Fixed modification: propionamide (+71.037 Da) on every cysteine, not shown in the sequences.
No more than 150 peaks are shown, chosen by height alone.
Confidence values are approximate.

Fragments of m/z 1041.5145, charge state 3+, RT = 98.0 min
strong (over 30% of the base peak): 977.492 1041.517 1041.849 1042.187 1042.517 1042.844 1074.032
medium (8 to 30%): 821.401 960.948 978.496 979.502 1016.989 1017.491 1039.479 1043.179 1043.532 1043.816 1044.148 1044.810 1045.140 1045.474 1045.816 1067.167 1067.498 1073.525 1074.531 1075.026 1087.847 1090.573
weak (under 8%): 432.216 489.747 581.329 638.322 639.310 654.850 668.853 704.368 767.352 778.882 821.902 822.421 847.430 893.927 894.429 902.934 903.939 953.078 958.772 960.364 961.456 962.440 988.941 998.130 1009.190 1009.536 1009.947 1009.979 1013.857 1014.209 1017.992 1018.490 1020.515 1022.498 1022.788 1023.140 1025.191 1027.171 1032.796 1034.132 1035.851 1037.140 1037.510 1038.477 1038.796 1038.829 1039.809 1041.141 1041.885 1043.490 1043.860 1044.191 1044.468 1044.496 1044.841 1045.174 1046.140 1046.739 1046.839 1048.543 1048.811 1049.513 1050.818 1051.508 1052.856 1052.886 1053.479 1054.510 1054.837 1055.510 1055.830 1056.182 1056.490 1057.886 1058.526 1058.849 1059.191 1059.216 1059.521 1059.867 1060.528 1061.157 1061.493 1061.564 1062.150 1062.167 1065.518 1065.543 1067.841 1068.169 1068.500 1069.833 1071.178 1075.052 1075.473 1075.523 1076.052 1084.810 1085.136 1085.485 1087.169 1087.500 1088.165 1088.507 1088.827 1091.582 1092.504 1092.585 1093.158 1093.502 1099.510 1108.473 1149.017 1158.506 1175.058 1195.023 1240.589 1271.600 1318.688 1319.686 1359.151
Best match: PSSPVLHELTFQAM[+15.9949]SYDLLPIENDVYK
Confidence: probable
Mods: oxidation on M14
Molecular formula: C142H216N32O45S
Mass error: -3.2 ppm
Explained intensity: 54%
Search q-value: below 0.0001
Organism: Homo sapiens
Termini: one end was not made by the enzyme
Order not shown by the fragments: P1-L6, H7-E8, L9-T10, F11-Q12, M14-S15, D17-L18, P20-I21, N23-K27
Peaks accounted for:
m/z 638.32: y5
m/z 767.35: y6
m/z 977.49: y8
m/z 1090.57: y9
m/z 1318.69: y11
m/z 893.93: y15 2+
m/z 1271.60: y21 2+
m/z 581.33: b6
m/z 847.43: b8
m/z 1061.56: b10
m/z 668.85: b12 2+
m/z 704.37: b13 2+
m/z 821.40: b15 2+
m/z 902.93: b16 2+
m/z 1016.99: b18 2+
m/z 1073.53: b19 2+
m/z 432.22: y7-NH3 2+
m/z 1022.50: y17-H2O 2+
m/z 1035.85: prec-NH3 3+
m/z 1041.52: prec 3+
m/z 821.90: b15 2+ isotope
m/z 894.43: y15 2+ isotope
m/z 978.50: y8 isotope
m/z 979.50: y8 2nd isotope
m/z 1017.49: b18 2+ isotope
m/z 1017.99: b18 2+ 2nd isotope
m/z 1018.49: b18 2+ 3rd isotope
m/z 1041.85: prec 3+ isotope
m/z 1042.19: prec 3+ 2nd isotope
m/z 1042.52: prec 3+ 3rd isotope
m/z 1074.03: b19 2+ isotope
m/z 1074.53: b19 2+ 2nd isotope
m/z 1075.03: b19 2+ 3rd isotope
m/z 1091.58: y9 isotope
m/z 1092.59: y9 2nd isotope
m/z 1319.69: y11 isotope

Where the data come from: The origin of the sample is Homo sapiens. Conditions of this sample: material: cerebral cortex; clinical group: chronic traumatic encephalopathy; extract: sarkosyl-insoluble fraction. Digestion: trypsin. MS used: timsTOF Pro.